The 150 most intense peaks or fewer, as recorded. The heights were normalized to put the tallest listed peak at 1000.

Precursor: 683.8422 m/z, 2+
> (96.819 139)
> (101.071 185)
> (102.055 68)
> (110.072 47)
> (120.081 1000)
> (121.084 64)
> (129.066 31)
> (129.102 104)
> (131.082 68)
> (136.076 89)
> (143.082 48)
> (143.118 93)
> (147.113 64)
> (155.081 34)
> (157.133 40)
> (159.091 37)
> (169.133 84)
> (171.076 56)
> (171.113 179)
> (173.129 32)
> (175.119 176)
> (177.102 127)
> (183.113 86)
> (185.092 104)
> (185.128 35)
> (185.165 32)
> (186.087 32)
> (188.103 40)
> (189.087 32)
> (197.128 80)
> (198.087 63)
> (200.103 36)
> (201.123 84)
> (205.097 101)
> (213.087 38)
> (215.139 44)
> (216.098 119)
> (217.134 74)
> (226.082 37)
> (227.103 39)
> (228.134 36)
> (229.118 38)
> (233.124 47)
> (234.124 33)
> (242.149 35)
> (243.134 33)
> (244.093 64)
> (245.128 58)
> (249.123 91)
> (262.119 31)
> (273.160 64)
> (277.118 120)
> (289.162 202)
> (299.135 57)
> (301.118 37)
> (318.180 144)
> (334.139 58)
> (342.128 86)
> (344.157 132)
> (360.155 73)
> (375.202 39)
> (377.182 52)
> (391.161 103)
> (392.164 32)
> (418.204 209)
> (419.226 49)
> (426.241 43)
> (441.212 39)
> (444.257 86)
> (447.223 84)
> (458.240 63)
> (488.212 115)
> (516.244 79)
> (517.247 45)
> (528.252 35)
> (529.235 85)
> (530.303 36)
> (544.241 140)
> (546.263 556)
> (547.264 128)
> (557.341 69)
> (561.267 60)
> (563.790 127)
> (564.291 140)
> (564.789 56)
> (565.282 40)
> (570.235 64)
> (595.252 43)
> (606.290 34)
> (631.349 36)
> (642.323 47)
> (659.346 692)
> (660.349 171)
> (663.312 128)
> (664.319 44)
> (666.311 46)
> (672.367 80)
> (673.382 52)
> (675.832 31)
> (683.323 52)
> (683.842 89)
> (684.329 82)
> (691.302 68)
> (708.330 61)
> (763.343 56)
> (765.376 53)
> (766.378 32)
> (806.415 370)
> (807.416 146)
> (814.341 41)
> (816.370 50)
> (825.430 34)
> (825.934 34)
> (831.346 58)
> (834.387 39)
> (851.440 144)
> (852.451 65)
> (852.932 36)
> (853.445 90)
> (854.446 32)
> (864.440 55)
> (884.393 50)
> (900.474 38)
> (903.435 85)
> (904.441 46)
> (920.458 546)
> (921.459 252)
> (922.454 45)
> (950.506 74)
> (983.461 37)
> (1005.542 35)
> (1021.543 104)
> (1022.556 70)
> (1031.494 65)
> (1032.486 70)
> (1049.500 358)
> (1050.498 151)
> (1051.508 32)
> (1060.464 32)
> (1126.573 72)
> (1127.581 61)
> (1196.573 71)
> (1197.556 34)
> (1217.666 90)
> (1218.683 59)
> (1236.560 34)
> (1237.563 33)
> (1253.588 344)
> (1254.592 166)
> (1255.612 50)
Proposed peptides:
1. IGFENFIQENR | almost certain, 99%
Formula: C61H91N17O19
Monoisotopic mass: 1365.6677 Da
Precursor mass error: +1.6 ppm
Matched intensity: 60%
Neutral mass: 1365.670 Da
Annotation:
* 175.119 = y1
* 289.162 = y2
* 418.204 = y3
* 546.263 = y4
* 659.346 = y5
* 806.415 = y6
* 920.458 = y7
* 1049.500 = y8
* 1196.573 = y9
* 1253.588 = y10
* 171.113 = b2
* 318.180 = b3
* 447.223 = b4
* 561.267 = b5
* 708.330 = b6
* 528.252 = y4-H2O
* 529.235 = y4-NH3
* 642.323 = y5-NH3
* 903.435 = y7-NH3
* 1031.494 = y8-H2O
* 516.244 = y8-H2O++
* 1236.560 = y10-NH3
* 544.241 = b5-NH3
* 691.302 = b6-NH3
* 143.118 = a2
* 419.226 = a4
* 683.842 = precursor++
* 177.102 = internal GF-CO
* 205.097 = internal GF
* 216.098 = internal EN-CO
* 226.082 = internal EN-H2O
* 234.124 = internal NF-CO
* 242.149 = internal IQ
* 244.093 = internal EN
* 249.123 = internal FE-CO
* 262.119 = internal NF
* 277.118 = internal FE
* 334.139 = internal GFE
* 375.202 = internal NFI
* 391.161 = internal FEN
* 101.071 = imm(Q)
* 102.055 = imm(E)
* 120.081 = imm(F)
* 121.084 = imm(F) M+1
* 392.164 = internal FEN M+1
* 547.264 = y4 M+1
* 660.349 = y5 M+1
* 807.416 = y6 M+1
* 904.441 = y7-NH3 M+1
* 921.459 = y7 M+1
* 922.454 = y7 M+2
* 1050.498 = y8 M+1
* 1051.508 = y8 M+2
* 1237.563 = y10-NH3 M+1
* 1254.592 = y10 M+1

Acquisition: Sample conditions: organism: Synechococcus; treatment: uninfected. For digestion, trypsin was used. Which instrument and fragmentation? Q Exactive and HCD.